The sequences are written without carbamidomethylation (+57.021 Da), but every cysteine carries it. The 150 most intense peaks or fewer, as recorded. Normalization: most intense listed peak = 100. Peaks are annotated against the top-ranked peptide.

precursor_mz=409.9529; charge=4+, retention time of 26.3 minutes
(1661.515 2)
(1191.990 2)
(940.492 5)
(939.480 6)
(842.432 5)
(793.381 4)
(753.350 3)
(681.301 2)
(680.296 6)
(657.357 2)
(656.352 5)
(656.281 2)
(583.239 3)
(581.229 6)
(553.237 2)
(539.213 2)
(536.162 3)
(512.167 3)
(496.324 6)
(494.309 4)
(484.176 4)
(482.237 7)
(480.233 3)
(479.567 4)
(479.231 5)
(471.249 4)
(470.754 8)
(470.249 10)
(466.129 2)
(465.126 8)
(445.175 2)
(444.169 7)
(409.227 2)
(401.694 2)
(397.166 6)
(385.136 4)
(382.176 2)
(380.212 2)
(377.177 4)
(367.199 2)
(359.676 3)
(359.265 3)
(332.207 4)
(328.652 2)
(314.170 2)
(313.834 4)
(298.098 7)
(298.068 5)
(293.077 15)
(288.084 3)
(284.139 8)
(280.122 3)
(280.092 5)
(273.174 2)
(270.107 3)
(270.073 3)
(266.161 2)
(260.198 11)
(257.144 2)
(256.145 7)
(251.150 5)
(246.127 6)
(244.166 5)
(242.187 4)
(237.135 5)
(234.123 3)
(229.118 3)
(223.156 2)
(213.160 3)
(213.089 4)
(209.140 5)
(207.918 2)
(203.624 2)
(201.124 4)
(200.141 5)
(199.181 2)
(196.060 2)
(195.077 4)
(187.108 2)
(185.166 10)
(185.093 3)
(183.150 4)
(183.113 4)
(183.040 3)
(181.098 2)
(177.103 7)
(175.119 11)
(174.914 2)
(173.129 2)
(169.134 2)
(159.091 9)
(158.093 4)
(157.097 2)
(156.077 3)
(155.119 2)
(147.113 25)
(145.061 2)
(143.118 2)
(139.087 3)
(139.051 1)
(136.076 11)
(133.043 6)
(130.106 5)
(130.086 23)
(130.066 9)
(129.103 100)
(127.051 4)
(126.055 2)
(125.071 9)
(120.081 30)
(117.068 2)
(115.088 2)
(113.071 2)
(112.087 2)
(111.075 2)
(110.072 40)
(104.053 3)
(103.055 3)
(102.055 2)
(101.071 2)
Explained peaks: y1 at 147.113, y2 at 260.198, y3 at 359.265, y4 at 496.324, y5 at 656.352, y6 at 842.432, y7 at 939.480, y7^2 at 470.249, y7^3 at 313.834, y9^3 at 380.212, y1-H2O at 129.103, y1-NH3 at 130.086, y2-H2O at 242.187, b2-NH3 at 195.077, b7-H2O at 680.296, internal PDG at 270.107, internal DGD at 288.084, internal PDGD at 385.136, internal CHV at 397.166, internal PWC at 444.169, internal WCH at 484.176, internal PWCH at 581.229, internal PWCHVL at 793.381, imm. H at 110.072, imm. C(cam) at 133.043, imm. W at 159.091, imm. H+i at 111.075, y1-H2O+i at 130.106, y7^3+i at 314.170, internal PWC+i at 445.175, y7^2+i at 470.754, y5+i at 657.357, b7-H2O+i at 681.301, y7+i at 940.492
Likeliest peptide: NPDGDAKPWCHVLK
Assignment confidence: confident, 99%
Other possibilities: none
Monoisotopic mass: 1635.7828 Da
Precursor error: -0.2 ppm
Cleavages seen: 8 of 13
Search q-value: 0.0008
Measured neutral mass: 1635.782 Da

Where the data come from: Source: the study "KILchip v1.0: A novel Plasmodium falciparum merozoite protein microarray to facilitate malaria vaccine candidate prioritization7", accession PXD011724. Sample conditions: organism: Plasmodium falciparum; strain: 3D7; material: purified recombinant protein; extract: in-solution trypsin/Lys-C digest. Proteins were subjected to digestion with trypsin. Run on Q Exactive.